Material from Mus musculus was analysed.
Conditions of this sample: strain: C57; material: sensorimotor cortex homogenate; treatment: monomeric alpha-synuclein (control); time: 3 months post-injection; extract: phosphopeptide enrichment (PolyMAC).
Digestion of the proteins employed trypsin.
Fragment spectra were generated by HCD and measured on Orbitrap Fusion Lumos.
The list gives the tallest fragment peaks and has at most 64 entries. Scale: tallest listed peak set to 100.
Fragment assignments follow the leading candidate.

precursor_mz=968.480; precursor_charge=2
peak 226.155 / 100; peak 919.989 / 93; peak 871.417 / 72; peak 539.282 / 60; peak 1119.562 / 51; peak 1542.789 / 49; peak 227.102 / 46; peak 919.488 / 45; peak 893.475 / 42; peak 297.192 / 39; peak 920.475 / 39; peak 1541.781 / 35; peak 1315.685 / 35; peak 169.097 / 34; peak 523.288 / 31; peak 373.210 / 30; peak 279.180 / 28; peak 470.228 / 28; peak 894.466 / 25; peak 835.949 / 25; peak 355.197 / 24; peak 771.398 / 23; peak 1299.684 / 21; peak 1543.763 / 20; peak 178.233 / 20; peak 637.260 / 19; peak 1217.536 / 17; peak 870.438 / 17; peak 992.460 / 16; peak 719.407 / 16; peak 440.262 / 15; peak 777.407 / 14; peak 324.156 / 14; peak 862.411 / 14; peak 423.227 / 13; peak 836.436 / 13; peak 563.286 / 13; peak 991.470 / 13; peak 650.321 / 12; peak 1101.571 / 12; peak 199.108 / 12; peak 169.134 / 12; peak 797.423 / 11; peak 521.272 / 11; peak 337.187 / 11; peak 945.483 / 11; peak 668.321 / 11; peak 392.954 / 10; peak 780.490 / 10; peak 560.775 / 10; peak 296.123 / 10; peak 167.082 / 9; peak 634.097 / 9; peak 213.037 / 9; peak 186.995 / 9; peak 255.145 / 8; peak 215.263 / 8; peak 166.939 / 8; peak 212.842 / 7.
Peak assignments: {"373.210": "y3", "637.260": "y5", "1217.536": "y10", "169.097": "b2", "297.192": "b3", "523.288": "b5", "719.407": "b7", "1299.684": "b12", "355.197": "y3-H2O", "539.282": "y5-H3PO4", "668.321": "y6-H3PO4", "893.475": "y8-H3PO4", "1119.562": "y10-H3PO4", "1315.685": "y12-H3PO4", "1541.781": "y14-H3PO4", "771.398": "y14-H3PO4^2+", "279.180": "b3-H2O", "919.488": "precursor-H3PO4^2+", "324.156": "PEP internal", "423.227": "PEPV internal", "919.989": "precursor-H3PO4^2+ isotope", "1542.789": "y14-H3PO4 isotope"}
Likeliest peptide: APKPEPVPEPKEPS(+79.97)PEK
Certainty: very high
Theoretical neutral mass: 1934.9391 Da; Intensity explained: 51%; Bonds covered: 6 of 16; Source protein: Serine/arginine repetitive matrix protein 1 (Srrm1, Q52KI8); Species: Mus musculus; Order not shown by the fragments: A1-P2, P4-E5, P6-V7, P8-E12, P13-S14, P15-K17